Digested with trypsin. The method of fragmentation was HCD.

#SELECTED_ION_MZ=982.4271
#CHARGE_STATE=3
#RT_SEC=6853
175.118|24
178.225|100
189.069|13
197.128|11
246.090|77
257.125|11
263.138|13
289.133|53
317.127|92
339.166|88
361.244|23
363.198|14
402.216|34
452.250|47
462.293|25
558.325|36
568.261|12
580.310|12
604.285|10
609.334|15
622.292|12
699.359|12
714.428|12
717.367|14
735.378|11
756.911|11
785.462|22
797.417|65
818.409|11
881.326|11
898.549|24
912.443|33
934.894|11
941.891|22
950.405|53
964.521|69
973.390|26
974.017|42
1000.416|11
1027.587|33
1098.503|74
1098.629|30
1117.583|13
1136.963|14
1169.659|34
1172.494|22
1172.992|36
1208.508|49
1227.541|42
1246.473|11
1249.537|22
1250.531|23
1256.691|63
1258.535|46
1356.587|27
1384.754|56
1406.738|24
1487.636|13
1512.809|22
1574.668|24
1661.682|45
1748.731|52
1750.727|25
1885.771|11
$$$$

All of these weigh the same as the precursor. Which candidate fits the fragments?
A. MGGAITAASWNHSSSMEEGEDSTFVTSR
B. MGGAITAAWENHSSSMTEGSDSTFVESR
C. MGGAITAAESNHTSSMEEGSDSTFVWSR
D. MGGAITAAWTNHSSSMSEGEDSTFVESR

The answer is MGGAITAASWNHSSSMEEGEDSTFVTSR, option A.

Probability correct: 99%
Annotation:
317.127 → b4
246.090 → b3
1098.503 → y10
797.417 → y7
289.133 → a4
1748.731 → y16
1258.535 → y23²⁺
1661.682 → y15
1227.541 → y11
1172.992 → y21²⁺ isotope
912.443 → y8
1356.587 → y12
1574.668 → y14
175.118 → y1
1249.537 → y23-H2O²⁺
1172.494 → y21²⁺
609.334 → y5
363.198 → y3
1136.963 → y20²⁺
1487.636 → y13
189.069 → b2
1000.416 → y18²⁺
934.894 → y17-NH3²⁺
1885.771 → y17